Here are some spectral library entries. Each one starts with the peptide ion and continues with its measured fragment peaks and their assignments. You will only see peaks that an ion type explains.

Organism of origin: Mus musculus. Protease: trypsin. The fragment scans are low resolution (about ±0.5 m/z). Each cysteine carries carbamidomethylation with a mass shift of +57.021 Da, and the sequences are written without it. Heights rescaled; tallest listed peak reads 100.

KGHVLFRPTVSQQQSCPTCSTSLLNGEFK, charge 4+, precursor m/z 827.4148
147.05;68 = y(1)
293.99;63 = y(2)
480.21;70 = y(4)
568.26;51 = b(10)++
594.21;50 = y(5)
707.40;99 = y(6)
739.88;89 = b(13)++
820.44;51 = y(7)
838.45;58 = b(7)
847.85;90 = b(15)++
907.58;71 = y(8)
927.95;100 = b(16)++
1008.56;54 = y(9)
1095.66;73 = y(10)
1096.64;57 = y(10) M+1
1255.61;63 = y(11)
1256.64;56 = y(11) M+1
Match confidence: secure